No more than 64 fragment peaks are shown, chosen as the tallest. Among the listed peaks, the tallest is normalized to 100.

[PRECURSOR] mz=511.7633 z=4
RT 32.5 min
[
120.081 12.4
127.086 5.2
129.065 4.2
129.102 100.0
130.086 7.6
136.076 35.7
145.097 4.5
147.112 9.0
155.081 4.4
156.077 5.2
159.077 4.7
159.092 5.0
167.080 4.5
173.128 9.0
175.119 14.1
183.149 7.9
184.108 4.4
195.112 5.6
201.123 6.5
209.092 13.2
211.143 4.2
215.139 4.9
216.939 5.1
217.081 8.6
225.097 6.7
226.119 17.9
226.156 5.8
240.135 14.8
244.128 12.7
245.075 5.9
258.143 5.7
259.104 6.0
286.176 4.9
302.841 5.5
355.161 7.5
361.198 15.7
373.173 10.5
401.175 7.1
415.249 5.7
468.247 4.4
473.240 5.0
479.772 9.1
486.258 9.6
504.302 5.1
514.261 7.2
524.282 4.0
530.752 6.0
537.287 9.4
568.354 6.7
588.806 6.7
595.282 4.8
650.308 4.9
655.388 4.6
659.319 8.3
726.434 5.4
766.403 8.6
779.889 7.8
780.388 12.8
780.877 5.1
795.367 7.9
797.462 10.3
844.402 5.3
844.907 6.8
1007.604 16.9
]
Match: IDKELQEDDEQRLREK
Probability correct: 0.90
Other candidates: none
Formula: C84H142N26O33 | Theoretical neutral mass: 2043.0233 Da | Explained intensity: 35% | Backbone bonds with an ion: 7 of 15 | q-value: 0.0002 | Measured neutral mass: 2043.024 Da | Order not fixed by the main ion series: I1-K3, L5-Q6, E7-D8, Q11-E15
Ion assignments: {"129.10": "y1-H2O", "130.09": "y1-NH3", "147.11": "y1", "201.12": "a2", "258.14": "y2-H2O", "415.25": "y6^2+", "468.25": "b4-H2O", "479.77": "y7^2+", "486.26": "b4", "537.29": "y8^2+", "650.31": "y10-H2O^2+", "659.32": "y10^2+", "779.89": "y12^2+", "780.39": "y12^2+ isotope", "844.40": "y13^2+", "844.91": "y13^2+ isotope"}

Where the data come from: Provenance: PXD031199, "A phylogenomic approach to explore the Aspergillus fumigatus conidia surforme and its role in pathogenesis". Trypsin shaving of 1e9 conidia for 5 min at 37 C, filtered, acidified, dried; nanoLC (C18, 90 min gradient) on Q Exactive HF, Top15 DDA, positive mode. The sample: material: conidial surface peptides (trypsin shaving); medium: potato dextrose agar. Enzymatic digestion was performed using trypsin. Recorded on Q Exactive HF.